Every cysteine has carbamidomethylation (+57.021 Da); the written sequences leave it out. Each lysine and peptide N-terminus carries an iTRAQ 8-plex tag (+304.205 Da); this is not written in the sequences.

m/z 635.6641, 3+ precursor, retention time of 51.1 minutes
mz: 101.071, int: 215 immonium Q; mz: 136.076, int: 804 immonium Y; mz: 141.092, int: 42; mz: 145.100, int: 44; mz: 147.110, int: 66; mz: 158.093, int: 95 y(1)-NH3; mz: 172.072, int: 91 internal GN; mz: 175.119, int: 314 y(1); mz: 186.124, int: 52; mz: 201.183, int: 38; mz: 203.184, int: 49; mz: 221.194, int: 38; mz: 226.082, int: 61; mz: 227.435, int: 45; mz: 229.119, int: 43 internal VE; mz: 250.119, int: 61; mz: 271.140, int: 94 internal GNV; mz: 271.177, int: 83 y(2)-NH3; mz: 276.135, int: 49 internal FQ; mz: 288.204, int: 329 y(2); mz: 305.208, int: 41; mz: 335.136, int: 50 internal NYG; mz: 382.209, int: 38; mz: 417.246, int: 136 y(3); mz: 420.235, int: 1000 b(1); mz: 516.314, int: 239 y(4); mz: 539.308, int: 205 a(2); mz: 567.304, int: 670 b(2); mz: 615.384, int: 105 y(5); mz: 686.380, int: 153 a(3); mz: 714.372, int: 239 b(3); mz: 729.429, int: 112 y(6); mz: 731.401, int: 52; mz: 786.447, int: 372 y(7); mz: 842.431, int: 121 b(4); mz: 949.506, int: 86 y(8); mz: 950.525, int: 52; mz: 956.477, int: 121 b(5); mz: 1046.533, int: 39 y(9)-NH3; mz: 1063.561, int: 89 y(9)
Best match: DFFQNYGNVVELR
Probability correct: 99%
Other possibilities: none
Calculated mass: 1903.9735 Da
Precursor error: -1.6 ppm
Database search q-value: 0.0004
Organism: Capra hircus

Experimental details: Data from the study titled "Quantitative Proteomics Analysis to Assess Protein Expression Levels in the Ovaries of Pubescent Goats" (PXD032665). Sample organism: Capra hircus. Sample conditions: strain: Anhui white goat; material: ovary; itraq mix: prepubertal and pubertal ovaries. The sample was digested using trypsin. The experiment used Q Exactive HF as its mass spectrometer.